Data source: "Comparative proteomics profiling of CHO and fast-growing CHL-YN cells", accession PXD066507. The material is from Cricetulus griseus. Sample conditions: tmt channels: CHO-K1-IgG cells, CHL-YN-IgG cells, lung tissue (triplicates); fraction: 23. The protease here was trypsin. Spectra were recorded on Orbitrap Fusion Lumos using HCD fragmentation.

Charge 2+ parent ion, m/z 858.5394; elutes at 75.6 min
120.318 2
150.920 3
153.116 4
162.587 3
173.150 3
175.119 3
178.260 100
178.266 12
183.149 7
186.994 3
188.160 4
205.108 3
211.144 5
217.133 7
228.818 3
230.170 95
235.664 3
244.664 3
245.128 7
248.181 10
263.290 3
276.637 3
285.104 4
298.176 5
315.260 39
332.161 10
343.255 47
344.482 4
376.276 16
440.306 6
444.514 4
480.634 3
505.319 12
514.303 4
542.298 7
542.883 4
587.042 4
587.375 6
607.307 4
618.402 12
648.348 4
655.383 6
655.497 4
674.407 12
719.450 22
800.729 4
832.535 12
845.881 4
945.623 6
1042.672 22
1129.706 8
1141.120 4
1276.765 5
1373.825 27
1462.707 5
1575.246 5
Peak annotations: cleaved tag 230.170, b1 343.255, a1 315.260, y10 1373.825, y4 719.450, y7 1042.672, y1 376.276, y5 832.535, y2 505.319, b4 674.407, y3 618.402, int PFS 332.161, y8 1129.706, int PFSPI 542.298, int PI-CO 183.149, int PF-CO 217.133, int PF 245.128, b3 587.375, y6 945.623, b2 440.306, int PFSPII 655.383, int SPI 298.176, y9 1276.765, int PI 211.144
Proposed peptides:
1) (+229.16)-LPFSPIITLEK(+229.16): 99%
PTMs: a TMT 6/10/11-plex tag on the N-terminus and a TMT 6/10/11-plex tag on K11; Molecular formula: C77[13C]8H140N14[15N]2O20; Monoisotopic mass: 1715.0639 Da; Intensity explained: 64%; Observed mass: 1715.064 Da